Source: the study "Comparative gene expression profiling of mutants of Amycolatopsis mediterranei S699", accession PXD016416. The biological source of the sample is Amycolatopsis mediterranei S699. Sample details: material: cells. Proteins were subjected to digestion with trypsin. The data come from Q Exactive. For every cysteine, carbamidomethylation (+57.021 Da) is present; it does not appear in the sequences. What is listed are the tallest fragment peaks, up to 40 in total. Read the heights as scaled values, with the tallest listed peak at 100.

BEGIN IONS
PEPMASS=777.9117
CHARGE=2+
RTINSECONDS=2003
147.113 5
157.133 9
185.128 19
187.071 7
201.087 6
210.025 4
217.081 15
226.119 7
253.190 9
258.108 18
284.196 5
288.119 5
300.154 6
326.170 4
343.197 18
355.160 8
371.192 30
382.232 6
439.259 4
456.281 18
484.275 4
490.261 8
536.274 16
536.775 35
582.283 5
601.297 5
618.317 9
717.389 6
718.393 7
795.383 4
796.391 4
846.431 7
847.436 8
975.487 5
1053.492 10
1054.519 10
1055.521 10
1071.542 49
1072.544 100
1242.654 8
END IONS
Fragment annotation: 147.113 y1 +K | 490.261 y4 +TNQ | 618.317 y5 +Q | 717.389 y6 +V | 846.431 y7 +E | 1071.542 y9 +PQ | 536.274 y9²⁺ | 185.128 b2 +IA | 371.192 b4 +EG | 484.275 b5 +L | 601.297 y5-NH3 | 1054.519 y9-NH3 | 157.133 a2 | 343.197 a4 | 456.281 a5 | 258.108 int. AEG | 300.154 int. EGL | 355.160 int. PQE | 582.283 int. PQEVQ | 1055.521 y9-NH3 M+1
Call: IAEGLPQEVQTNQK [99%]
Calculated mass: 1553.8049 Da | Bond coverage: 8 of 13 | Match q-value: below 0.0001 | Organism: Amycolatopsis mediterranei | Observed mass: 1553.809 Da